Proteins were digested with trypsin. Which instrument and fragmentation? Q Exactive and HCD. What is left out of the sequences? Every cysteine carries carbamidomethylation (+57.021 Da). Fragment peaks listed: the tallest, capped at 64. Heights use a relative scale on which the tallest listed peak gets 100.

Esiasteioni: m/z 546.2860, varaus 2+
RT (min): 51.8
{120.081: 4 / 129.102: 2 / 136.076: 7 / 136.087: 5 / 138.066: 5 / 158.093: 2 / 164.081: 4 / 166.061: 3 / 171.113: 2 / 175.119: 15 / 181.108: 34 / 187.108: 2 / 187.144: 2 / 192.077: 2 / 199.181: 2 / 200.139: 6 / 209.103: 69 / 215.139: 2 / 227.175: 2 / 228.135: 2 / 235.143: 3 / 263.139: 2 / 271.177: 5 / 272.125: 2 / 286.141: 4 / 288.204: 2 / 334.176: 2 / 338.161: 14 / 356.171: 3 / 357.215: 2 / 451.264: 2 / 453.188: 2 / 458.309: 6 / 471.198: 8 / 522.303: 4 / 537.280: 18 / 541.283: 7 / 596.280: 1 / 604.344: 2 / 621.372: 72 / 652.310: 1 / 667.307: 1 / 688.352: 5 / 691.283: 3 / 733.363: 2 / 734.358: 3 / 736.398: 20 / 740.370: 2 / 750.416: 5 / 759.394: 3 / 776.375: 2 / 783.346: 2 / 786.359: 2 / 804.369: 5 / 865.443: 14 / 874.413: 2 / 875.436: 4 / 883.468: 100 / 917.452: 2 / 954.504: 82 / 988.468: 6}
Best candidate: HAFDYGLIR, 0.99
Modified residues: none | Precursor mass error: +1.3 ppm | Residues the ladder does not order: none
Peak identities: imm F (120.081), imm Y (136.076), y1-NH3+ (158.093), internal GL (171.113), y1+ (175.119), a2+ (181.108), internal LI-CO (199.181), b2+ (209.103), internal LI (227.175), y2-NH3+ (271.177), y2+ (288.204), internal YGL (334.176), b3-H2O+ (338.161), b3+ (356.171), b4-H2O+ (453.188), y4+ (458.309), b4+ (471.198), p-H2O++ (537.280), y5-NH3+ (604.344), y5+ (621.372), b6+ (691.283), y6+ (736.398), a7+ (776.375), b7-H2O+ (786.359), b7+ (804.369), y7+ (883.468), b8+ (917.452), y8+ (954.504)